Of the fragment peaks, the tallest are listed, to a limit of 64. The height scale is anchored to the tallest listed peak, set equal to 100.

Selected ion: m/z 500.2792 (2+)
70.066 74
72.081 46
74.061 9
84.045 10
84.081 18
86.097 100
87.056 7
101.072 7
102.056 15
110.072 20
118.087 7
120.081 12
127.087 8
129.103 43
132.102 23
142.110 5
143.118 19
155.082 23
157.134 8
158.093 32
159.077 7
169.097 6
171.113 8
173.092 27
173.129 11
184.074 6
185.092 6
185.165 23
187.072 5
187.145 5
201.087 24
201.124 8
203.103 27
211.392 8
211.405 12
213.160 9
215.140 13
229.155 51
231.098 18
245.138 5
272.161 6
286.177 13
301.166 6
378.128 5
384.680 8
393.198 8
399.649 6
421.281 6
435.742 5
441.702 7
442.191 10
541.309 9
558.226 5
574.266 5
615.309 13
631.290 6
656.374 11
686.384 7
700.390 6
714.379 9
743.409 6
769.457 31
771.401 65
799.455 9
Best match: TEIRDVGPL - 99%
Elemental formula: C43H74N12O15; Mass error: +4.2 ppm; Bond coverage: 6 of 8; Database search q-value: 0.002; Protein: Ephrin type-A receptor 4 (EPHA4, P54764); Taxon: Homo sapiens; Order not fixed by the main ion series: T1-E2, R4-D5
Fragment matches:
70.066 74 Imm-P
72.081 46 Imm-V
74.061 9 a1
84.045 10 Imm-E-18
84.081 18 ?
86.097 100 Imm-L/I
87.056 7 ?
101.072 7 ?
102.056 15 Imm-E
110.072 20 ?
118.087 7 ?
120.081 12 ?
127.087 8 internal-GP-28
129.103 43 ?
132.102 23 y1
142.110 5 ?
143.118 19 ?
155.082 23 internal-GP
157.134 8 ?
158.093 32 ?
159.077 7 ?
169.097 6 ?
171.113 8 ?
173.092 27 ?
173.129 11 ?
184.074 6 ?
185.092 6 ?
185.165 23 ?
187.072 5 ?
187.145 5 ?
201.087 24 ?
201.124 8 ?
203.103 27 a2
211.392 8 ?
211.405 12 ?
213.160 9 ?
215.140 13 ?
229.155 51 y2
231.098 18 b2
245.138 5 ?
272.161 6 ?
286.177 13 y3
301.166 6 ?
378.128 5 ?
384.680 8 ?
393.198 8 ?
399.649 6 ?
421.281 6 ?
435.742 5 ?
441.702 7 ?
442.191 10 ?
541.309 9 ?
558.226 5 ?
574.266 5 ?
615.309 13 b5
631.290 6 ?
656.374 11 y6
686.384 7 a6
700.390 6 ?
714.379 9 b6
743.409 6 a7
769.457 31 y7
771.401 65 b7
799.455 9 ?

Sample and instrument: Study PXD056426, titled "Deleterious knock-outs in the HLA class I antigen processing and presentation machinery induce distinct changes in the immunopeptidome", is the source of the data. Source species: Homo sapiens. These are peptides measured without any protease digest. The measurements used Q Exactive HF as the mass spectrometer and HCD for fragmentation.